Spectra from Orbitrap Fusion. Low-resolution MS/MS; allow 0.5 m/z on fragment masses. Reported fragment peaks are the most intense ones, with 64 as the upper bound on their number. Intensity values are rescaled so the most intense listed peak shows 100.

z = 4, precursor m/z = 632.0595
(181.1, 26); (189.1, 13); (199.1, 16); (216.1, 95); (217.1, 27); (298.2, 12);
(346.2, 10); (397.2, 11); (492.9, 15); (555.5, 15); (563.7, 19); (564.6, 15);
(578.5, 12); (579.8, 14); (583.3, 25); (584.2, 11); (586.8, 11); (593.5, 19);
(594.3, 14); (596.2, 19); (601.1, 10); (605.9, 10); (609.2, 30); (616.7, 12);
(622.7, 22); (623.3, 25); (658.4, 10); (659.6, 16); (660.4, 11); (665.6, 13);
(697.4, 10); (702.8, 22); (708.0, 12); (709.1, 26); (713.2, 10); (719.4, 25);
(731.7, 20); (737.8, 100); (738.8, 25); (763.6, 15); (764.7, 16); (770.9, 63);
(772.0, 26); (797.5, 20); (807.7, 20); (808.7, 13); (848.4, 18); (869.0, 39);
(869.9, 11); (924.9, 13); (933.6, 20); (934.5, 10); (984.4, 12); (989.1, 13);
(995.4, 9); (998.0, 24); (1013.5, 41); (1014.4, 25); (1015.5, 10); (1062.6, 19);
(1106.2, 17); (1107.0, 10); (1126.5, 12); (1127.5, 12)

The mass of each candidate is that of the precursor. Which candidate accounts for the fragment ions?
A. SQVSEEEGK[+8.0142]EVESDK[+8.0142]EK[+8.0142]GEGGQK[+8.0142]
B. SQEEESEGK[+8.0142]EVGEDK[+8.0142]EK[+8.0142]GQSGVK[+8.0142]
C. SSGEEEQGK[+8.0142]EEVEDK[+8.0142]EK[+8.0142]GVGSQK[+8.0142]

SQVSEEEGK[+8.0142]EVESDK[+8.0142]EK[+8.0142]GEGGQK[+8.0142], candidate A. Matched b and y ions by option: 25 for A, 8 for B and 7 for C.

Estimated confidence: 0.99
Interpreted peaks: 737.8 is y20+++, 216.1 is b2+, 770.9 is y21+++, 869.0 is y16++, 583.3 is y6+, 719.4 is y7+, 998.0 is y18++, 933.6 is y17++, 1062.6 is y19++, 848.4 is y8+, 1106.2 is y20++, 199.1 is b2-NH3+ or y4++, 492.9 is y9++, 298.2 is b3-NH3+, 708.0 is y13++, 984.4 is y9+, 584.2 is y6+ isotope, 397.2 is y4+, 605.9 is b11++, 658.4 is y12++